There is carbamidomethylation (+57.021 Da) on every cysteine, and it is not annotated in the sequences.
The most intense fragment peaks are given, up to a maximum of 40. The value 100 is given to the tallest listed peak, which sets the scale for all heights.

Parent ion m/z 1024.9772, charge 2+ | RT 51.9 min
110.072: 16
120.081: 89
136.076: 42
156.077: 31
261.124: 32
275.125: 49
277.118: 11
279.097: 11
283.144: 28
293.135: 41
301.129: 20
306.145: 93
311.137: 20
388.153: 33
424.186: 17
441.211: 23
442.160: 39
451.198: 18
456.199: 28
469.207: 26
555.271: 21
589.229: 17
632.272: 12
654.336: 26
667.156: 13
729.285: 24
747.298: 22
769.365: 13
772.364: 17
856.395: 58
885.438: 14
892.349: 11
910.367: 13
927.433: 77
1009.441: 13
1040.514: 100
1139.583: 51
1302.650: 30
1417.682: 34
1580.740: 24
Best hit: SAFYYDYVLASDVVYHH [confident, 99%]
Modified residues: none
Calculated mass: 2047.9316 Da
Error: +4.0 ppm
Backbone bonds with an ion: 14 of 16
From protein: Protein-lysine methyltransferase METTL21C (METTL21C, Q5VZV1)
Taxon: Homo sapiens
Measured neutral mass: 2047.940 Da
What each peak is:
110.072: 16 (imm(H))
120.081: 89 (imm(F))
136.076: 42 (imm(Y))
156.077: 31 (y1)
261.124: 32 (?)
275.125: 49 (y2-H2O)
277.118: 11 (?)
279.097: 11 (internal-YD)
283.144: 28 (internal-FY-CO)
293.135: 41 (y2)
301.129: 20 (internal-YH)
306.145: 93 (b3)
311.137: 20 (internal-FY)
388.153: 33 (?)
424.186: 17 (?)
441.211: 23 (a4)
442.160: 39 (internal-YYD)
451.198: 18 (b4-H2O)
456.199: 28 (y3)
469.207: 26 (b4)
555.271: 21 (y4)
589.229: 17 (internal-FYYD)
632.272: 12 (b5)
654.336: 26 (y5)
667.156: 13 (?)
729.285: 24 (b6-H2O)
747.298: 22 (b6)
769.365: 13 (y6)
772.364: 17 (?)
856.395: 58 (y7)
885.438: 14 (?)
892.349: 11 (b7-H2O)
910.367: 13 (b7)
927.433: 77 (y8)
1009.441: 13 (b8)
1040.514: 100 (y9)
1139.583: 51 (y10)
1302.650: 30 (y11)
1417.682: 34 (y12)
1580.740: 24 (y13)

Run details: The material is from Homo sapiens. The fragmentation method was HCD.